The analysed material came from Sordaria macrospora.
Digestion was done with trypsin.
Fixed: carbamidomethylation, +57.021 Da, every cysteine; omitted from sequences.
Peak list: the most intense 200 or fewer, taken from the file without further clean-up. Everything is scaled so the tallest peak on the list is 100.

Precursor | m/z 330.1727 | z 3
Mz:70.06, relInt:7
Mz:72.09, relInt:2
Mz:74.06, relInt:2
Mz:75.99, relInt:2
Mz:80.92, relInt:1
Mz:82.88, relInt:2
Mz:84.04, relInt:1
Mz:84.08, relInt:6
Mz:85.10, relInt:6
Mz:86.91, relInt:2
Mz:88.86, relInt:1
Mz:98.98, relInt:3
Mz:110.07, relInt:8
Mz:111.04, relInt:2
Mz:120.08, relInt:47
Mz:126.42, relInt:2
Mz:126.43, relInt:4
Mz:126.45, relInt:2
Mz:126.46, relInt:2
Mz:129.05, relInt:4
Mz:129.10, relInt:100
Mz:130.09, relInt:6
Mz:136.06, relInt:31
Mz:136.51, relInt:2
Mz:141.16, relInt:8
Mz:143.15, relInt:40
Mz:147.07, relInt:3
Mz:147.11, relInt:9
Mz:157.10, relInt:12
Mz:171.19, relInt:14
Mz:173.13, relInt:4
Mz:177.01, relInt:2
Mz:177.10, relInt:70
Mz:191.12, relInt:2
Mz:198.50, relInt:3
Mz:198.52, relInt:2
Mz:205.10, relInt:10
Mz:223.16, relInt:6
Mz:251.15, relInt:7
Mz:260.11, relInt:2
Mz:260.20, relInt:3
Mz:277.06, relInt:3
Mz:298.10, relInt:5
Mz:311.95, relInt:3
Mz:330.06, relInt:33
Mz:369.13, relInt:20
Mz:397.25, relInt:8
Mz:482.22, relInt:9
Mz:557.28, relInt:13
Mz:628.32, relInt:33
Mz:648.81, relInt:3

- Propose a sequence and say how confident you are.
  GVGFACHIK
Confidence in the match: secure, 99%

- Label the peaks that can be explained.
  129.10 a2 | 177.10 internal-GF-CO | 120.08 imm(F) | 628.32 y5 | 369.13 internal-ACH | 557.28 y4 | 157.10 b2 | 205.10 internal-GF | 482.22 internal-ACHI | 147.11 y1 | 110.07 imm(H) | 397.25 y3 | 251.15 internal-HI | 84.08 imm(K-NH3) | 130.09 y1-NH3 | 223.16 internal-HI-CO | 298.10 internal-CH | 260.20 y2 | 74.06 y1^2